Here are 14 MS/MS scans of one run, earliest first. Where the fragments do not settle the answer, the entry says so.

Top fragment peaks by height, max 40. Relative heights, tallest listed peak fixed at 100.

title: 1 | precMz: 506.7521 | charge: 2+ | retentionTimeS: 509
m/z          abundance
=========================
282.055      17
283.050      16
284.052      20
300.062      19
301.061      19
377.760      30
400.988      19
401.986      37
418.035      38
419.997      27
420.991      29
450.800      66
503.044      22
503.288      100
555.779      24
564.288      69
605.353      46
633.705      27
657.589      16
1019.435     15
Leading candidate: none found

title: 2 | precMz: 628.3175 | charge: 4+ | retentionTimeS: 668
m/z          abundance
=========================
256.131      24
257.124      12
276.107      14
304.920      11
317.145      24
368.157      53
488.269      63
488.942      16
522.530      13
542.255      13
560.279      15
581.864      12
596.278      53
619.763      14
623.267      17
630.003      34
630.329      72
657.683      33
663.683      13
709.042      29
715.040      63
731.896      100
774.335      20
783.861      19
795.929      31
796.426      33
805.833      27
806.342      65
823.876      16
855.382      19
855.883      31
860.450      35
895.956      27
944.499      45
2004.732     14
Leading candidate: (-17.03)-QQQPGTPAEGAPQQEQAQRPPRK (very likely, 90%)
Formula: C105H168N36O36 | Organism: Myxococcus xanthus
Peak annotations: 731.896 is y12++, 488.269 is y12+++, 715.040 is y20+++, 368.157 is b3, 944.499 is y17++, 860.450 is y15++, 630.003 is y17+++, 796.426 is y14++ iso1, 795.929 is y14++, 256.131 is int(PGT), 774.335 is b8-NH3, 663.683 is y18+++, 257.124 is int(QQ)

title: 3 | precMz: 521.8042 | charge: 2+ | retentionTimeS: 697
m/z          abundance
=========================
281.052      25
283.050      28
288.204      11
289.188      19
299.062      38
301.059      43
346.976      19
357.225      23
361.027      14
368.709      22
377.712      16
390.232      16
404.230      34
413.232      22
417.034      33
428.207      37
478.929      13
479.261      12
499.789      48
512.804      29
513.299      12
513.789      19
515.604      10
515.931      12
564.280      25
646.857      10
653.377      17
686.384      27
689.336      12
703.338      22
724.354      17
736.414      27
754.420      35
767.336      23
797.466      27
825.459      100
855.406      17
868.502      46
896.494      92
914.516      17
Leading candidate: no reliable match

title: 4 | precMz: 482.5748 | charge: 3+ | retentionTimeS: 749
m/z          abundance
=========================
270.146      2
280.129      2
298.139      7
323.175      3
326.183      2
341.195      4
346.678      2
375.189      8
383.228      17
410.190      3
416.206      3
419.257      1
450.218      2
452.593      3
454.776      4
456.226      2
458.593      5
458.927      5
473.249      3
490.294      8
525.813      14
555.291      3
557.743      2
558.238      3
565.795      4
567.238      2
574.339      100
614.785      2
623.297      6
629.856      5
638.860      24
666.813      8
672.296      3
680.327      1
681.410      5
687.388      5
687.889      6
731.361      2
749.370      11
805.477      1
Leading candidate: LSDALDADGQRER (toss-up, 60%)
Peak annotations: 666.813 is y12++, 298.139 is b3-H2O, 623.297 is y11++, 323.175 is y5++, 416.206 is y7++, 614.785 is y11-NH3++

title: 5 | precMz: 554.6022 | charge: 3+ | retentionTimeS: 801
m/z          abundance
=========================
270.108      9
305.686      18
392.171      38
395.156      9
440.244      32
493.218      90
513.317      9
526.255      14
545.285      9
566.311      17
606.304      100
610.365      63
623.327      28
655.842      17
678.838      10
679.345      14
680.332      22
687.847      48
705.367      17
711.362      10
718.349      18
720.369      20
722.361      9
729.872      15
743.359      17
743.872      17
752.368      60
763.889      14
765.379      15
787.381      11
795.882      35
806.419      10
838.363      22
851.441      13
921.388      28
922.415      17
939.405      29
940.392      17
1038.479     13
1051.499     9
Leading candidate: no peptide assigned
A peptide near this m/z would explain some peaks: EPGEEGKETVLTGC(+57.02)R [z=3] - 392.171 is y3, 493.218 is y4, 606.304 is y5, 705.367 is y6, 806.419 is y7

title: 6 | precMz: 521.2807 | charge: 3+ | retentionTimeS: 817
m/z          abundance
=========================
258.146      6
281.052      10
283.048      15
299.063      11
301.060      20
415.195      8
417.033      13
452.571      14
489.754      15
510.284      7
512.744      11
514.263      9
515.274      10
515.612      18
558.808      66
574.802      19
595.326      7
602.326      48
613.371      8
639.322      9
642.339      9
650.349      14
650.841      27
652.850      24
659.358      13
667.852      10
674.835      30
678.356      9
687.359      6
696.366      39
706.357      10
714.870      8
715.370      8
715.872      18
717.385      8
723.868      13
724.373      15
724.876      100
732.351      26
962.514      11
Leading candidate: LGSTSPSSTALTAGRR (very likely, 90%)
Formula: C63H112N22O24 | Organism: Myxococcus xanthus
Peak annotations: 724.876 is y15++, 558.808 is y11++, 602.326 is y12++, 696.366 is y14++, 652.850 is y13++, 715.872 is y15-H2O++, 515.612 is prec-H2O+++ iso1, 515.274 is prec-H2O+++, 510.284 is y10++, 687.359 is y14-H2O++, 258.146 is b3

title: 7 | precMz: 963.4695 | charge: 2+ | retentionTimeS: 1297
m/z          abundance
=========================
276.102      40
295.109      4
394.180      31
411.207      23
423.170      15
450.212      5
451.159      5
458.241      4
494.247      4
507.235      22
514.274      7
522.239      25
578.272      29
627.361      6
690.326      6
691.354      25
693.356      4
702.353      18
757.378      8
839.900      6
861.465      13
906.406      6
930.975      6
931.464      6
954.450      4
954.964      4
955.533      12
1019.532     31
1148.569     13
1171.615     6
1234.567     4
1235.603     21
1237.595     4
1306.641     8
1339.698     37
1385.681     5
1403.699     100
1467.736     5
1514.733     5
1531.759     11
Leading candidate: no peptide assigned

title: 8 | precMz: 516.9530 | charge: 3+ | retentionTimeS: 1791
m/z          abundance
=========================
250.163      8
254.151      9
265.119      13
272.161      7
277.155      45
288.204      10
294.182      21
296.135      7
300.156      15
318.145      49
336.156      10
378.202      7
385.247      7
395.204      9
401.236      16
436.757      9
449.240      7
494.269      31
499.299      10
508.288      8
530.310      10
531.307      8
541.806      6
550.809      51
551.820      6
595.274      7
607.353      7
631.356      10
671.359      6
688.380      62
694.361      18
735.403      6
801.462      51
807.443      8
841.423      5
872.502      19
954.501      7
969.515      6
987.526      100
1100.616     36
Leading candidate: unidentified

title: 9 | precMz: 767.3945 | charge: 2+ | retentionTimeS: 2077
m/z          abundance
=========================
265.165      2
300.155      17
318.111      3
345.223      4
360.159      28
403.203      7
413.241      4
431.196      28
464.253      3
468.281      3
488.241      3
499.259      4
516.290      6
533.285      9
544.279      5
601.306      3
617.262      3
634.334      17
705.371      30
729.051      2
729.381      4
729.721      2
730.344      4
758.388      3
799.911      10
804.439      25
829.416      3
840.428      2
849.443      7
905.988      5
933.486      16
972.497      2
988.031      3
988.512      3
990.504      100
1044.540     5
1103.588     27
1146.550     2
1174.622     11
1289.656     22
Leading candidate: LDMALVEEKQAMR (toss-up, 45%)
Peak annotations: 990.504 is y8, 431.196 is b4, 360.159 is b3, 1103.588 is y9, 1174.622 is y10, 403.203 is a4, 544.279 is b5, 413.241 is int(ALVE), 758.388 is prec-H2O++, 318.111 is int(DMA), 972.497 is y8-H2O

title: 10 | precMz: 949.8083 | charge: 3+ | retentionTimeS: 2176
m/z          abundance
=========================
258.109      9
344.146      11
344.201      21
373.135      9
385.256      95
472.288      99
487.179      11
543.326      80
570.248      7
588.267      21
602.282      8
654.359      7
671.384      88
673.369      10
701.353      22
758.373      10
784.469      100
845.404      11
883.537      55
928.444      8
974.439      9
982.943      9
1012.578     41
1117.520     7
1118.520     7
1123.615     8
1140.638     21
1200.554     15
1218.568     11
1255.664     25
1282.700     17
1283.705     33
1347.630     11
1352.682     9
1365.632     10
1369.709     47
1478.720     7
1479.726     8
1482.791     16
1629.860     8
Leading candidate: MLVEDLGSTNGTFLNDQEVLQASPLR (near certain, 99%)
Formula: C122H199N33O43S | Organism: Myxococcus xanthus
Peak annotations: 784.469 is y7, 472.288 is y4, 385.256 is y3, 671.384 is y6, 543.326 is y5, 883.537 is y8, 1369.709 is y12, 1012.578 is y9, 1255.664 is y11, 701.353 is b6, 1140.638 is y10, 588.267 is b5, 344.201 is b3, 1482.791 is y13, 1200.554 is b12-H2O, 1218.568 is b12, 487.179 is int(NDQE), 344.146 is int(VED), 1347.630 is b13-H2O, 845.404 is b8, 758.373 is b7, 1365.632 is b13, 1352.682 is y12-NH3, 373.135 is int(DQE), 258.109 is int(QE), 1479.726 is b14 iso1, 928.444 is b9-H2O, 1629.860 is y14, 1123.615 is y10-NH3, 654.359 is y6-NH3, 1118.520 is b11 iso1, 1478.720 is b14, 1117.520 is b11

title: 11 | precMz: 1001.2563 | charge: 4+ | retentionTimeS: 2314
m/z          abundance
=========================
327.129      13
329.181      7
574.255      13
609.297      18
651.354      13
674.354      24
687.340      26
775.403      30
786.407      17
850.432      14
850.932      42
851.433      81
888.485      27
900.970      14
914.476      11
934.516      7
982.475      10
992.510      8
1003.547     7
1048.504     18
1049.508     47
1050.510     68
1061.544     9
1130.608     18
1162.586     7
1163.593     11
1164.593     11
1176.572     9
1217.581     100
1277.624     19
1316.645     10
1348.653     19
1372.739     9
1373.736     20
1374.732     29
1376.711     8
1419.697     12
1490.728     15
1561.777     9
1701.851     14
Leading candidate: TTDVTGSVKLPENVEM(+15.99)VM(+15.99)PGDNIAIEVELITPVAMEK (toss-up, 60%)
Peak annotations: 1050.510 is b20-H2O++, 775.403 is y7, 888.485 is y8, 674.354 is y6, 1130.608 is y10, 982.475 is b18++

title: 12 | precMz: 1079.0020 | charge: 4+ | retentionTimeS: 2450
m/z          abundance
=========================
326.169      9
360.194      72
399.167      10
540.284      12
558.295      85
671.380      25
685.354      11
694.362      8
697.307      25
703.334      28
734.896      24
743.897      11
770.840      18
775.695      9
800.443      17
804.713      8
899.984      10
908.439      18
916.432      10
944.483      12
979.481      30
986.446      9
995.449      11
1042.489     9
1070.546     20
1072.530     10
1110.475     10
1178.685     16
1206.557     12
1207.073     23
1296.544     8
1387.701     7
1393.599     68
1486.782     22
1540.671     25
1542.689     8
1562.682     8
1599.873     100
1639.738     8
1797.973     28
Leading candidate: VATAC(+57.02)LM(+15.99)TKPGGFSPDYSALSTASLMVFPWDYEPSTGDAR (toss-up, 50%); else VATAC(+57.02)LMTKPGGFSPDYSALSTASLM(+15.99)VFPWDYEPSTGDAR (long shot, 10%)
The peaks do not settle the modification site.
Peak annotations for the leading candidate: 1393.599 is y12, 703.334 is y7, 697.307 is y12++, 1540.671 is y13, 1207.073 is b24-NH3++, 770.840 is y13++, 1206.557 is b24-H2O++, 995.449 is y9, 1072.530 is b10-NH3, 399.167 is int(PWD), 1110.475 is y10, 1042.489 is b20++, 1639.738 is y14, 1296.544 is y11
Probably co-isolated: RPEEAPLDAPPLTVLPTPLM [z=2] - 360.194 is y3, 558.295 is y5, 671.380 is y6, 979.481 is b9, 1178.685 is y11, 1486.782 is b14, 1599.873 is b15, 1797.973 is b17

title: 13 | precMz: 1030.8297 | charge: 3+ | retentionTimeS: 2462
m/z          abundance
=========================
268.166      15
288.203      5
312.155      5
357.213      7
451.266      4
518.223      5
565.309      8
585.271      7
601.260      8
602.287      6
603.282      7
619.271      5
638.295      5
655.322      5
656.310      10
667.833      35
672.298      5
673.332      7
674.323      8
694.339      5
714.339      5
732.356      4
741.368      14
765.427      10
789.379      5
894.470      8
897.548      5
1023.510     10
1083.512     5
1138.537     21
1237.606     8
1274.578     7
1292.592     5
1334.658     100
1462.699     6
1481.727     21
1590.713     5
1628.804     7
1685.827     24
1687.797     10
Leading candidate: no reliable match
A peptide near this m/z would explain some peaks: ATIANMAPEYGATIGFFPVDEESLNYLR [z=3] - 288.203 is y2, 357.213 is b4, 451.266 is y3, 565.309 is y4, 673.332 is b7, 765.427 is y6, 894.470 is y7, 1023.510 is y8, 1138.537 is y9, 1237.606 is y10, 1334.658 is y11, 1481.727 is y12, 1628.804 is y13, 1685.827 is y14

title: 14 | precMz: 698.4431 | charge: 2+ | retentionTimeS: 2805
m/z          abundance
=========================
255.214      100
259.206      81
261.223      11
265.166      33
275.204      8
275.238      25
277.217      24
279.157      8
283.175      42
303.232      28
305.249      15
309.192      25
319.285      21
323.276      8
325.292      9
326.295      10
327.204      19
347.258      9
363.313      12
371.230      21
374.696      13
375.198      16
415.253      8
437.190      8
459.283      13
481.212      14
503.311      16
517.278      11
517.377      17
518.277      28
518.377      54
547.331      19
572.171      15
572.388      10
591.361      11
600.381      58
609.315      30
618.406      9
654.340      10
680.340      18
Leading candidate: no reliable match

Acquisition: The sample comes from Myxococcus xanthus DK 1622. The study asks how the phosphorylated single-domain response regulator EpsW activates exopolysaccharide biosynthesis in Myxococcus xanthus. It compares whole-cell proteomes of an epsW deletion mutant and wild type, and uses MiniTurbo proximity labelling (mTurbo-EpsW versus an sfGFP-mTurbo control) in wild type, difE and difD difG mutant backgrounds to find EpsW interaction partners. The protease used was trypsin. Instrument used: Orbitrap Exploris 480. Fragmentation used: HCD.